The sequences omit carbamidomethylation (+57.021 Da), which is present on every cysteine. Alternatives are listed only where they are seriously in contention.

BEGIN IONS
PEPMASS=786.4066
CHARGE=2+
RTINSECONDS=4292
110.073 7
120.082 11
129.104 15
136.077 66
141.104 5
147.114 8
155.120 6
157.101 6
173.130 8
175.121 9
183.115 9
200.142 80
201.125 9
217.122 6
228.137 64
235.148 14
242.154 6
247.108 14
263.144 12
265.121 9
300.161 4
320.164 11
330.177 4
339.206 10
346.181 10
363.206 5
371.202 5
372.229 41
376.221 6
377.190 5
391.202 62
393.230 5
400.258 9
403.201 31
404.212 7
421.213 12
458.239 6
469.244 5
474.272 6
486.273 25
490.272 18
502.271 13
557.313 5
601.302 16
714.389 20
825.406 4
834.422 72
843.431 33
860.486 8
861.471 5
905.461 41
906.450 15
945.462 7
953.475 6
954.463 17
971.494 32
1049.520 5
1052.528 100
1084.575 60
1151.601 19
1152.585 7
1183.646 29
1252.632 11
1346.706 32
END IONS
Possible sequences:
* GVYTVFAPTNEAFR (confident, 99%)
PTMs: none
Elemental formula: C73H106N18O21
Theoretical neutral mass: 1570.7780 Da
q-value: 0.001
Species: Homo sapiens
Precursor neutral mass: 1570.799 Da
Annotation: y1+ 175.121, y3+ 393.230, y7+ 834.422, y8+ 905.461, y9+ 1052.528, y10+ 1151.601, b2+ 157.101, b3+ 320.164, b4+ 421.213, b4-H2O+ 403.201, b5-H2O+ 502.271, a2+ 129.104, F immonium 120.082, Y immonium 136.077

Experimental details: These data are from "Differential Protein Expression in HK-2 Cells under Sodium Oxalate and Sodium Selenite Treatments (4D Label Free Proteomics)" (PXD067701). Biological source: Homo sapiens. The protease here was trypsin. Precursors were fragmented using HCD; instrument: Q Exactive.